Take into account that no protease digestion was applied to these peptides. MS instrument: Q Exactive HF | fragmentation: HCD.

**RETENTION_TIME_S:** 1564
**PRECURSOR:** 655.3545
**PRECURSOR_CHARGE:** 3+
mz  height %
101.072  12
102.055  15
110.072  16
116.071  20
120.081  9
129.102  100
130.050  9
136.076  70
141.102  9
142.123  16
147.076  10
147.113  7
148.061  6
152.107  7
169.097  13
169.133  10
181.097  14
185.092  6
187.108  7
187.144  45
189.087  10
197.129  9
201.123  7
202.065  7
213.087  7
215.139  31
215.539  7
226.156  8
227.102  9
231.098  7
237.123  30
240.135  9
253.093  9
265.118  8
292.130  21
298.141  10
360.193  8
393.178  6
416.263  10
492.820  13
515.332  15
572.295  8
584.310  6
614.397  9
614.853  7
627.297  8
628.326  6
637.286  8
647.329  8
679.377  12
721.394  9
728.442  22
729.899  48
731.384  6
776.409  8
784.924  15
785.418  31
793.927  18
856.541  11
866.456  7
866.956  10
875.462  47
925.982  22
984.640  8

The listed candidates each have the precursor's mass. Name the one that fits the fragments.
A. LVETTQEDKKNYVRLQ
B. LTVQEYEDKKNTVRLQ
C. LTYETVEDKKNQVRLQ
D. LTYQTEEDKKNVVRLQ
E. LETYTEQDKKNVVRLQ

D
Matched fragment ions of the b and y series: 4 for A, 6 for B, 7 for C, 15 for D and 9 for E.

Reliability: 99%
Peak labels: immonium Q (101.072), immonium E (102.055), y1-NH3+ (130.050), immonium Y (136.076), y1+ (147.076), a2+ (187.144), b2-H2O+ (197.129), internal-TE-H2O (213.087), b2+ (215.139), internal-TE (231.098), internal-TY-CO (237.123), internal-TY (265.118), internal-YQ (292.130), b3-H2O+ (360.193), internal-TYQ (393.178), y3+ (416.263), y8++ (492.820), y4+ (515.332), y5+ (614.397), y10++ (614.853), y11++ (679.377), y12-NH3++ (721.394), y6+ (728.442), y12++ (729.899), y13-H2O++ (784.924), y13-NH3++ (785.418), y13++ (793.927), y7+ (856.541), y14-H2O++ (866.456), y14-NH3++ (866.956), y14++ (875.462), y15++ (925.982), y8+ (984.640)